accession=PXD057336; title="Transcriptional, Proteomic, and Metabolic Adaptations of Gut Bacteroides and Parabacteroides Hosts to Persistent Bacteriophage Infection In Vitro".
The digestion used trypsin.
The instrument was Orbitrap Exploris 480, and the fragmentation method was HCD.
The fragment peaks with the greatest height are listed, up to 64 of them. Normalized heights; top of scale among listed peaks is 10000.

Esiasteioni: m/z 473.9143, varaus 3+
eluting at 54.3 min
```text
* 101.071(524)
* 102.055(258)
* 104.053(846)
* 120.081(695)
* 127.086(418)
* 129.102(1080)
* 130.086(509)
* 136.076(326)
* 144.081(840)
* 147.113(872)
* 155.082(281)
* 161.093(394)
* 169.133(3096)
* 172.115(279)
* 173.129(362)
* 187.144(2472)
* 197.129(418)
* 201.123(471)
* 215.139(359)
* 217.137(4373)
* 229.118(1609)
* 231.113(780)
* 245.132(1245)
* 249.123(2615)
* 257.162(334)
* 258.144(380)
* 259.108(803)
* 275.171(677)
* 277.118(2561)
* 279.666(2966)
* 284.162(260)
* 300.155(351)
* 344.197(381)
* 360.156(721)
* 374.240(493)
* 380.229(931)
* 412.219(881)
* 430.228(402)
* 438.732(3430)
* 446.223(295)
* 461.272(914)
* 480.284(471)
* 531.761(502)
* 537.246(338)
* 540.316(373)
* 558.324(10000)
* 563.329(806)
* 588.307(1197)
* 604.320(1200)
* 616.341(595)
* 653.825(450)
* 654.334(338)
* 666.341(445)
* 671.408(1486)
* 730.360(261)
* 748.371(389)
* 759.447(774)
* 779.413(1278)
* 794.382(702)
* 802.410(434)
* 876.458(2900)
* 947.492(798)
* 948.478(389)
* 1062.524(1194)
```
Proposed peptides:
1. IMLDAPYTRPDK | 0.99
Molecular formula: C63H102N16O19S
Calculated mass: 1418.7228 Da
Precursor mass error: -1.2 ppm
Explained intensity: 31%
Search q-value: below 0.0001
Peaks accounted for: 104.053 M immonium; 129.102 y1-H2O; 130.086 y1-NH3; 136.076 Y immonium; 147.113 y1; 217.137 a2; 245.132 b2; 300.155 int. LDA; 360.156 int. MLD; 438.732 y7 2+; 531.761 y9 2+; 588.307 y10 2+; 616.341 y5; 653.825 y11 2+; 876.458 y7; 947.492 y8; 1062.524 y9
Probable second peptide in the scan: EFIPSVQK (2+), giving 275.171 y2; 277.118 b2; 374.240 y3; 461.272 y4; 558.324 y5; 671.408 y6